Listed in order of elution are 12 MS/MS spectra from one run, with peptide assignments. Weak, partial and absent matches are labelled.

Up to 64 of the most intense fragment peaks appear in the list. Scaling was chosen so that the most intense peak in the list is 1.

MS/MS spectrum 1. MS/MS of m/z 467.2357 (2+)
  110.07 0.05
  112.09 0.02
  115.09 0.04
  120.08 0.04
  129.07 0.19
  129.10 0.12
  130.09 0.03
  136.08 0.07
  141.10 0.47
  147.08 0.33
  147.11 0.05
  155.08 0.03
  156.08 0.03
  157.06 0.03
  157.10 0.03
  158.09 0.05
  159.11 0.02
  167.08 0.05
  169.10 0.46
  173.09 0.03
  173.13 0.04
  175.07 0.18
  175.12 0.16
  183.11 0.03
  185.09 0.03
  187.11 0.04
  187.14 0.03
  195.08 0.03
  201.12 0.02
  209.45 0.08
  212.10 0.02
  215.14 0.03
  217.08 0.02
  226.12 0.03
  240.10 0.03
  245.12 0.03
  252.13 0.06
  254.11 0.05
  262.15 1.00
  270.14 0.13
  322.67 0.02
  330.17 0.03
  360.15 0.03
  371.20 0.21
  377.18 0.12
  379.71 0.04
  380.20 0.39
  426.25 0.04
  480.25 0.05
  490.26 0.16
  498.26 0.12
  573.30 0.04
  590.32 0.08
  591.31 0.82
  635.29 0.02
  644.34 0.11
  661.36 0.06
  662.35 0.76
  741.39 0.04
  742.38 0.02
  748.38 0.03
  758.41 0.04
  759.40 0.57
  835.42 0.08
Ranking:
* SPSVDSVSR, 70%
* something else, 30%
Matched peaks: 262.15 is y2, 662.35 is y6, 175.12 is y1, 644.34 is y6-H2O, 254.11 is b3-H2O, 158.09 is y1-NH3, 167.08 is b2-H2O, 185.09 is b2, 245.12 is y2-NH3, 157.10 is a2, 322.67 is y6-H2O²⁺, 112.09 is imm(R-NH3)

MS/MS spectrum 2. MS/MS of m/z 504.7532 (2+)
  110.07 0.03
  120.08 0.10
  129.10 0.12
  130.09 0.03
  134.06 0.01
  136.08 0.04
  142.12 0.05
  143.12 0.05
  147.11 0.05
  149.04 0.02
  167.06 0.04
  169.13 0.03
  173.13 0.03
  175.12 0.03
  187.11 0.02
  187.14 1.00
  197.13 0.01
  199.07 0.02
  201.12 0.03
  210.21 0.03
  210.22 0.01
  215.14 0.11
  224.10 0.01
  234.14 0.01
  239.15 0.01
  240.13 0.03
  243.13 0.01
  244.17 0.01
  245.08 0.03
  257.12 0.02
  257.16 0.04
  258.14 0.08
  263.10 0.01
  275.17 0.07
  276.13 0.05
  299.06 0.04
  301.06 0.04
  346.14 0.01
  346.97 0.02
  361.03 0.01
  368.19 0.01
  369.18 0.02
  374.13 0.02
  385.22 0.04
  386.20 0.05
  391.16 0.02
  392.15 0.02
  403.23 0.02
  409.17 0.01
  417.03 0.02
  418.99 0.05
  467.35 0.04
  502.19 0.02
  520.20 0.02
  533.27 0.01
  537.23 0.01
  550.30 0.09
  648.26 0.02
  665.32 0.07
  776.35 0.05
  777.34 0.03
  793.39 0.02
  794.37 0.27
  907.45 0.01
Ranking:
* TIEDFQQK, 99%
Chemical formula: C44H69N11O16; Theoretical neutral mass: 1007.4924 Da; Source protein: Keratin, type I cuticular Ha6 (KRT36, O76013); Organism: Homo sapiens
Matched peaks: 187.14 is a2, 794.37 is y6, 129.10 is y1-H2O, 215.14 is b2, 120.08 is imm(F), 550.30 is y4, 258.14 is y2-NH3, 665.32 is y5, 275.17 is y2, 776.35 is y6-H2O, 147.11 is y1, 386.20 is y3-NH3, 276.13 is internal FQ, 257.16 is y2-H2O, 385.22 is y3-H2O, 130.09 is y1-NH3, 777.34 is y6-NH3, 245.08 is internal ED, 374.13 is internal EDF-H2O, 391.16 is internal DFQ, 403.23 is y3, 257.12 is internal QQ, 520.20 is internal EDFQ, 392.15 is internal EDF, 263.10 is internal DF, 533.27 is y4-NH3, 197.13 is b2-H2O, 907.45 is y7, 243.13 is internal IE

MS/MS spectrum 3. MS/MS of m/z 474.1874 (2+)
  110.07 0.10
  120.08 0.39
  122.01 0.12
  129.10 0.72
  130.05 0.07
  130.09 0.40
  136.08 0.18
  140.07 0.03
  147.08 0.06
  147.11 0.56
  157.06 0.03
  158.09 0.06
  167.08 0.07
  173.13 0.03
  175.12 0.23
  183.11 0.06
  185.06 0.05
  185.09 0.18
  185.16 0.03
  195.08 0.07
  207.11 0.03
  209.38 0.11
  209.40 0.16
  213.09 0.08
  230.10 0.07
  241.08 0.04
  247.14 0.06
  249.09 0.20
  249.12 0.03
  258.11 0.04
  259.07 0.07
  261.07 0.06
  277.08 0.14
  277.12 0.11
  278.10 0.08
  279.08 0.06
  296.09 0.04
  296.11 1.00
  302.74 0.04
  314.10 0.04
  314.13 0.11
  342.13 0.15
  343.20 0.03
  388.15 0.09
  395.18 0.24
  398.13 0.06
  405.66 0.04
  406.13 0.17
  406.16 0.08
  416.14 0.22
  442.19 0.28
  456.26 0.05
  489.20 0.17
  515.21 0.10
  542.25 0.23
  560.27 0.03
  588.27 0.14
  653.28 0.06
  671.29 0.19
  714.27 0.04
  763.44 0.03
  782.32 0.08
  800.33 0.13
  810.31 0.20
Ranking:
* M[+15.9949]EEFVC[+45.9877]K, 99%
Chemical formula: C39H62N8O13S3; Theoretical neutral mass: 946.3598 Da; Source protein: Adiponectin receptor protein 2 (ADIPOR2, Q86V24); Organism: Homo sapiens
Matched peaks: 296.11 is y2, 129.10 is y1-H2O, 147.11 is y1, 130.09 is y1-NH3, 120.08 is imm(F), 442.19 is p-CH4SO²⁺, 395.18 is y3, 542.25 is y4, 249.09 is a2, 671.29 is y5, 489.20 is b4-CH4SO, 406.13 is b3, 342.13 is b3-CH4SO, 588.27 is b5-CH4SO, 277.08 is b2, 800.33 is y6, 277.12 is internal EF, 388.15 is internal EEF-H2O, 406.16 is internal EEF, 782.32 is y6-H2O, 278.10 is y2-H2O, 213.09 is b2-CH4SO, 259.07 is b2-H2O, 279.08 is y2-NH3, 247.14 is internal FV, 653.28 is y5-H2O, 249.12 is internal EF-CO

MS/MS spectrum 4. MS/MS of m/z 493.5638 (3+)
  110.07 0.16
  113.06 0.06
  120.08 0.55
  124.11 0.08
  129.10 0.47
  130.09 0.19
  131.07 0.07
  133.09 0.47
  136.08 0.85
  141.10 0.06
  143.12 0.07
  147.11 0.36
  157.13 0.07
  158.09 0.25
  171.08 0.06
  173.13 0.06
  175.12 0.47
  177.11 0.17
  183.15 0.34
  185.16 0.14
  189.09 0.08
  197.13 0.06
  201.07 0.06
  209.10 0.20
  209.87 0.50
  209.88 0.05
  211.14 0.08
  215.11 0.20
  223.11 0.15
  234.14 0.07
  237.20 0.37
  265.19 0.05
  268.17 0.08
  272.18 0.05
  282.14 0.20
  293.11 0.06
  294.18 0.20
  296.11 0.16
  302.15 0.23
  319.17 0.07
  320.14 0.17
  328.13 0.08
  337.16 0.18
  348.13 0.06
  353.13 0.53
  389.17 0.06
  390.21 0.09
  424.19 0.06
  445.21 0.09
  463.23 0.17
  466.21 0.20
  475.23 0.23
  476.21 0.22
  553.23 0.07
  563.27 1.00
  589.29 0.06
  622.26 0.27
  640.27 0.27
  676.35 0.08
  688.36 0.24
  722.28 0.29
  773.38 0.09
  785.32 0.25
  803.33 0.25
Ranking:
* AHQSESYLPIGC[+45.9877]K, 99%
Chemical formula: C63H99N17O20S2; Theoretical neutral mass: 1477.6694 Da; Source protein: Breast cancer anti-estrogen resistance protein 3 (BCAR3, O75815); Organism: Homo sapiens
Matched peaks: 563.27 is y5, 136.08 is imm(Y), 353.13 is y3, 129.10 is y1-H2O, 147.11 is y1, 183.15 is internal LP-CO, 622.26 is b6-H2O, 640.27 is b6, 803.33 is b7, 785.32 is b7-H2O, 209.10 is b2, 282.14 is y5²⁺, 466.21 is y4, 130.09 is y1-NH3, 337.16 is b3, 320.14 is b3-NH3, 296.11 is y2, 110.07 is imm(H), 211.14 is internal LP, 268.17 is internal PIG, 676.35 is y6, 553.23 is b5, 424.19 is b4

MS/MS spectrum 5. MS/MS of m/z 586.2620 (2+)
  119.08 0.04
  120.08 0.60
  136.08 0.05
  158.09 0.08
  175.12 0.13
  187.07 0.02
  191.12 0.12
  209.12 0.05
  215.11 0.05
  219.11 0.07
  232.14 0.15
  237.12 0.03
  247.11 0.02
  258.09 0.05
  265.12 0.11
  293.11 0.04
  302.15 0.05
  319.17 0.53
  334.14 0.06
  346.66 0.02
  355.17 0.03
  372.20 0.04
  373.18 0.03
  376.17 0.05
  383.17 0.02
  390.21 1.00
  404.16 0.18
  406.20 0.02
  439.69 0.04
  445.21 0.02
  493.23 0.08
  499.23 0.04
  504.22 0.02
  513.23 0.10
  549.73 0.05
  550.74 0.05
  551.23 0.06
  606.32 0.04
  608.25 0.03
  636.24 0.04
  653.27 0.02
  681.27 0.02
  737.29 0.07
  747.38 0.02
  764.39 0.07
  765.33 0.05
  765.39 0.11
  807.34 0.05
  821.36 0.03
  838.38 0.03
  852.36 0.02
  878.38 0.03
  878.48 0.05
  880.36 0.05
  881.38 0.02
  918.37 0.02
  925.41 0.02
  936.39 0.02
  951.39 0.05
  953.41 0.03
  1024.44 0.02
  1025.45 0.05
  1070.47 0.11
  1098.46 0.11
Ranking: unidentified

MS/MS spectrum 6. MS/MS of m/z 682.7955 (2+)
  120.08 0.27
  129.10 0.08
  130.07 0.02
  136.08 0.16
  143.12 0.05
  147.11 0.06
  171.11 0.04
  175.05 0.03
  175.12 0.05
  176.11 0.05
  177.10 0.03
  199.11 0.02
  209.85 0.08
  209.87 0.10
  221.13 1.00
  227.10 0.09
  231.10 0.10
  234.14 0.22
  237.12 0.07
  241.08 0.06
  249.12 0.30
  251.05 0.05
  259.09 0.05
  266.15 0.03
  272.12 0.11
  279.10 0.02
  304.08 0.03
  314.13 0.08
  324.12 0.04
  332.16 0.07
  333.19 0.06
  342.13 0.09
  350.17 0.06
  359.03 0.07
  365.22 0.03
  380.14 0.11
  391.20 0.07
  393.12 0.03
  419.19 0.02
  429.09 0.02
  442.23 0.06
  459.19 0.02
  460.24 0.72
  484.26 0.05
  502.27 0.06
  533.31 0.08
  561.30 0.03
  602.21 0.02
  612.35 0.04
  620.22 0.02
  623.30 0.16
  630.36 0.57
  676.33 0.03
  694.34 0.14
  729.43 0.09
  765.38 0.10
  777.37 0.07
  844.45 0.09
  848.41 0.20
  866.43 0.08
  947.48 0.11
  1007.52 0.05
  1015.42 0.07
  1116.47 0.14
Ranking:
* TFTC[+45.9877]TAAYPESK, 99%
Chemical formula: C59H89N13O20S2; Theoretical neutral mass: 1363.5788 Da; Source protein: Immunoglobulin heavy constant alpha 1 (IGHA1, P01876); Organism: Homo sapiens
Matched peaks: 221.13 is a2, 460.24 is y4, 249.12 is b2, 120.08 is imm(F), 234.14 is y2, 848.41 is y8-H2O, 136.08 is imm(Y), 623.30 is y5, 694.34 is y6, 1116.47 is y10, 765.38 is y7, 227.10 is internal PE, 129.10 is y1-H2O, 866.43 is y8, 314.13 is internal PES, 1015.42 is y9, 332.16 is b3-H2O, 442.23 is y4-H2O, 350.17 is b3, 147.11 is y1, 251.05 is internal TC[+45.9877], 393.12 is internal C[+45.9877]TAA, 676.33 is y6-H2O, 199.11 is internal PE-CO

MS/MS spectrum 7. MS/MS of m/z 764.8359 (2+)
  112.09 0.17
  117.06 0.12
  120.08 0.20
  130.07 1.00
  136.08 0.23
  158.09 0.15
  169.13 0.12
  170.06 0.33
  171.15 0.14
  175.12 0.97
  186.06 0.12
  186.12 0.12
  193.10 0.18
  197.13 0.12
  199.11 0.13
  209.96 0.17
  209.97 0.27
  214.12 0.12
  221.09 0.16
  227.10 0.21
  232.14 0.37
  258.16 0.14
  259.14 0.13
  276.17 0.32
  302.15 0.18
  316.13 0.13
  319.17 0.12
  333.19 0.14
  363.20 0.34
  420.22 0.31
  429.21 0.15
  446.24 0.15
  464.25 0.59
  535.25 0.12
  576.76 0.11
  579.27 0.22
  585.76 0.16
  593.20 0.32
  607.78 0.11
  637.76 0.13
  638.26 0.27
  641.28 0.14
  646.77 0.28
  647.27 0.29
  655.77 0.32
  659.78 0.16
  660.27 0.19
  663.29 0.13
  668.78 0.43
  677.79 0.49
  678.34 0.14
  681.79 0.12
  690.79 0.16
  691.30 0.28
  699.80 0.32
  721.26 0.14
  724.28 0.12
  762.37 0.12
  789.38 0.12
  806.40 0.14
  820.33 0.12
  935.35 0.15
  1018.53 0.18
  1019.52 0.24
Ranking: none found

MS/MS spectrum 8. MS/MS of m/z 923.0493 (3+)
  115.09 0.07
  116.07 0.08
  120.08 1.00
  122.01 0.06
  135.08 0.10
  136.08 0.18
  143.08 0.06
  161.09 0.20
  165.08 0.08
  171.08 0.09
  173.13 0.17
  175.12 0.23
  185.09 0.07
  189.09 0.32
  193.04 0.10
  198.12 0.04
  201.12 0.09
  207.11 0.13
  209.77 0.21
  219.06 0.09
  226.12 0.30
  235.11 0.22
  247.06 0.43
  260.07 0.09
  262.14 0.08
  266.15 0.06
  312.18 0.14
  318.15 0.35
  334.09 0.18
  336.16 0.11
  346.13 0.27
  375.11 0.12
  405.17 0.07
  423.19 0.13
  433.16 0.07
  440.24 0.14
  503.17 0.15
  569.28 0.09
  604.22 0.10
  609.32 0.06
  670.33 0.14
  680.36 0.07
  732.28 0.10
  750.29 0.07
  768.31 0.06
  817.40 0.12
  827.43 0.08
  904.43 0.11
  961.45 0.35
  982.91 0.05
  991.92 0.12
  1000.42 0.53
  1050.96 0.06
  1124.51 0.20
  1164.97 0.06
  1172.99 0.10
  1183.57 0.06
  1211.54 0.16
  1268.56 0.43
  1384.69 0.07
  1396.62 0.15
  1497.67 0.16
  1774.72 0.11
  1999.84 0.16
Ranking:
* TSFSPC[+45.9877]VPQC[+45.9877]QTQGSYGSFTEQHR, 99%
Chemical formula: C115H171N33O39S4; Theoretical neutral mass: 2766.1295 Da; Source protein: Keratinocyte proline-rich protein (KPRP, Q5T749); Organism: Homo sapiens
Matched peaks: 120.08 is imm(F), 1000.42 is y17²⁺, 247.06 is internal PC[+45.9877], 1268.56 is y11, 961.45 is y8, 318.15 is b3-H2O, 189.09 is b2, 226.12 is internal PQ, 346.13 is internal PC[+45.9877]V, 175.12 is y1, 235.11 is internal SF, 161.09 is a2, 1124.51 is y9, 334.09 is internal SPC[+45.9877], 136.08 is imm(Y), 1211.54 is y10, 1497.67 is y13, 1999.84 is y17, 1396.62 is y12, 503.17 is internal PQC[+45.9877]Q, 440.24 is y3, 312.18 is y2, 670.33 is y5, 207.11 is internal SF-CO, 423.19 is b4, 375.11 is internal PQC[+45.9877], 991.92 is y17-NH3²⁺, 817.40 is y6, 336.16 is b3, 904.43 is y7, 1774.72 is y15, 1172.99 is y20²⁺, 604.22 is internal PQC[+45.9877]QT, 732.28 is internal PQC[+45.9877]QTQ, 569.28 is y4, 219.06 is internal PC[+45.9877]-CO, 171.08 is b2-H2O, 433.16 is internal SPC[+45.9877]V, 750.29 is b7-H2O, 405.17 is b4-H2O, 185.09 is internal SP, 768.31 is b7, 198.12 is internal PQ-CO

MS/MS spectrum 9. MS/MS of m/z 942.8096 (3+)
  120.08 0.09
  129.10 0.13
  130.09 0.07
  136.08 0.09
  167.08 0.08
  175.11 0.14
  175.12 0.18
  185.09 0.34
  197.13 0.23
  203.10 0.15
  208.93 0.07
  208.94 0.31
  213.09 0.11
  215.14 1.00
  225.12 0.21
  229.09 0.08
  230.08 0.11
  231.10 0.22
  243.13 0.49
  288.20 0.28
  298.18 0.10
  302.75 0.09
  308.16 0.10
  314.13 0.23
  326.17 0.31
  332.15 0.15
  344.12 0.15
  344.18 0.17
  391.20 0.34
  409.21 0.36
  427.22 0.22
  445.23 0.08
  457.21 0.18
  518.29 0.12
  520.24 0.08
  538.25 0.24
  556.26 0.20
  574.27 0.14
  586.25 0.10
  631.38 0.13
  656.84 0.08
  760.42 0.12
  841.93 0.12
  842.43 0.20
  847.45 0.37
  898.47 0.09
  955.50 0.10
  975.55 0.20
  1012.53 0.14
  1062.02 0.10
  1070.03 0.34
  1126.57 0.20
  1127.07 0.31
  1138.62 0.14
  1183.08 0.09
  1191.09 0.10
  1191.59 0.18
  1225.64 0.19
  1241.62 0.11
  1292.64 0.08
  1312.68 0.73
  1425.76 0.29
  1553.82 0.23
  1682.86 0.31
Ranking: no peptide assigned

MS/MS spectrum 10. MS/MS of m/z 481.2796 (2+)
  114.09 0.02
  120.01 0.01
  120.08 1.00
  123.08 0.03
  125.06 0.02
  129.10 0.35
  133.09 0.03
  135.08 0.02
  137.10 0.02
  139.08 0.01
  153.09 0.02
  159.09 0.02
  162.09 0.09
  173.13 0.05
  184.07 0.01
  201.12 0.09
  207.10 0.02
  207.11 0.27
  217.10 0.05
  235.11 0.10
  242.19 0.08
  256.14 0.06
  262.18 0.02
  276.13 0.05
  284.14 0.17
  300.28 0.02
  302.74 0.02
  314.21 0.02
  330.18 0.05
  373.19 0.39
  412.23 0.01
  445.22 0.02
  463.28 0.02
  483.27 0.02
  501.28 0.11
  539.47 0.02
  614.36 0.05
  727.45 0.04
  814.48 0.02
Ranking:
* FSLLKPWA, 99%
Chemical formula: C49H72N10O10; Theoretical neutral mass: 960.5433 Da; Source protein: Extracellular glycoprotein lacritin (LACRT, Q9GZZ8); Organism: Homo sapiens
Matched peaks: 120.08 is imm(F), 373.19 is y3, 207.11 is a2, 284.14 is internal PW, 501.28 is y4, 235.11 is b2, 201.12 is internal SL, 242.19 is internal LK, 256.14 is internal PW-CO, 173.13 is internal SL-CO, 614.36 is y5, 276.13 is y2, 330.18 is b3-H2O, 217.10 is b2-H2O, 727.45 is y6, 159.09 is imm(W), 314.21 is internal SLL, 814.48 is y7, 483.27 is y4-H2O, 412.23 is internal KPW

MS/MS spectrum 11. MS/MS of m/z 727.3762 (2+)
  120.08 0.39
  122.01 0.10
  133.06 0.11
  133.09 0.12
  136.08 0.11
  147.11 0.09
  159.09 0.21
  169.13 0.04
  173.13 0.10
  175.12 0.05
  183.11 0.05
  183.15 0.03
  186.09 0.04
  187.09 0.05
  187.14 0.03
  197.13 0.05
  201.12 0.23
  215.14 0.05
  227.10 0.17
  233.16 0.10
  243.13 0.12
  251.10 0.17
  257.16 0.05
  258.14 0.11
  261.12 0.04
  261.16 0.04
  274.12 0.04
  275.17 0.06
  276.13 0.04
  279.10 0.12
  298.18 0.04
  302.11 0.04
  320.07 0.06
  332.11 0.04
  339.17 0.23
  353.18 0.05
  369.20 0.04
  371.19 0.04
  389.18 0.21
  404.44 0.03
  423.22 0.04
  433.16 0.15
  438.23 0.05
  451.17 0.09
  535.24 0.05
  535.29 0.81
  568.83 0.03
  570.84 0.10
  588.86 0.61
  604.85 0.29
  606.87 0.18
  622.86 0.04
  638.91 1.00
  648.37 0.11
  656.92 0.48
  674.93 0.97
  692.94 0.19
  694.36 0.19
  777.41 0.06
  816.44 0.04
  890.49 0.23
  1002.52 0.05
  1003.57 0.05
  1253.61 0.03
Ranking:
* LSC[+45.9877]TILEIPYQK, 99%
Chemical formula: C65H108N14O19S2; Theoretical neutral mass: 1452.7357 Da; Source protein: Serpin A12 (SERPINA12, Q8IW75); Organism: Homo sapiens
Matched peaks: 535.29 is y4, 201.12 is b2, 890.49 is y7, 389.18 is internal PYQ, 433.16 is b4-H2O, 136.08 is imm(Y), 258.14 is y2-NH3, 648.37 is y5, 173.13 is a2, 451.17 is b4, 147.11 is y1, 777.41 is y6, 275.17 is y2, 183.11 is b2-H2O, 257.16 is y2-H2O, 438.23 is y3, 1003.57 is y8, 332.11 is b3-H2O, 1253.61 is y10

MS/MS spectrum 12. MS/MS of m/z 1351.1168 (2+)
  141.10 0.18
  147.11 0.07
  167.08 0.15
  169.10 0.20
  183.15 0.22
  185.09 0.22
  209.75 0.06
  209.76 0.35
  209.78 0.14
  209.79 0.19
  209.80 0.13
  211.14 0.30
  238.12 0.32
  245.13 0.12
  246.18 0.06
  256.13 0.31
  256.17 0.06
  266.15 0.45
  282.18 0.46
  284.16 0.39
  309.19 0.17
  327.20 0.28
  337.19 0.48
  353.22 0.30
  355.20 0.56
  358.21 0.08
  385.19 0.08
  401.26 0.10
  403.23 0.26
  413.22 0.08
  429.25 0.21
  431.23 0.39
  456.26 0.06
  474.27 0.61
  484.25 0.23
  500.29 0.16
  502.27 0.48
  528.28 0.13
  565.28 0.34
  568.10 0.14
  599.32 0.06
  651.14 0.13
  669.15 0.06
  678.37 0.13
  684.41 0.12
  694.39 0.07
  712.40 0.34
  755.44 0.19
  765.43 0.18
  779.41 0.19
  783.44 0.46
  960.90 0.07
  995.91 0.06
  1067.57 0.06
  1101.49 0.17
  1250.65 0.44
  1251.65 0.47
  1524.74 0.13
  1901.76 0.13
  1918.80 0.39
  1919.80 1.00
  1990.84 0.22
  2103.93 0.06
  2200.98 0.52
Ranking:
* APSVFPLAPC[+45.9877]C[+45.9877]GDTPSSTVTLGC[+45.9877]LVK, 99%
Chemical formula: C115H189N27O35S6; Theoretical neutral mass: 2700.2164 Da
Matched peaks: 474.27 is a5, 355.20 is b4, 502.27 is b5, 337.19 is b4-H2O, 1251.65 is y12 13C, 282.18 is internal PLA, 783.44 is b8, 266.15 is internal PSV-H2O, 1250.65 is y12, 284.16 is internal PSV, 431.23 is internal PSVF, 1918.80 is y18, 712.40 is b7, 565.28 is y5, 238.12 is b3-H2O, 256.13 is b3, 327.20 is a4, 484.25 is b5-H2O, 429.25 is internal FPLA, 169.10 is b2, 779.41 is y7, 755.44 is a8, 141.10 is a2, 765.43 is b8-H2O, 568.10 is internal PC[+45.9877]C[+45.9877]GD, 528.28 is internal PSVFP, 1901.76 is y18-NH3, 678.37 is y6, 684.41 is a7, 358.21 is internal FPL, 147.11 is y1, 694.39 is b7-H2O, 246.18 is y2, 669.15 is internal PC[+45.9877]C[+45.9877]GDT, 599.32 is b6

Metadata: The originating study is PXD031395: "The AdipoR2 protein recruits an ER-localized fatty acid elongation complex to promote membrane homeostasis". The study covers Caenorhabditis elegans and Homo sapiens. Anti-HA co-immunoprecipitation proteomics to find interaction partners of the membrane fluidity regulators AdipoR2 (HA-tagged, stably expressed in HEK293 cells, with or without palmitic acid) and its C. elegans homolog PAQR-2 (endogenously HA-tagged). Tagged samples were compared with untagged controls in two independent rounds per organism. Sample details: strain: HEK293; material: cells; genotype: HA::AdipoR2 stable expression; extract: anti-HA immunoprecipitate; method: Q Exactive HF, HCD. Digested with trypsin. Fragmentation: HCD.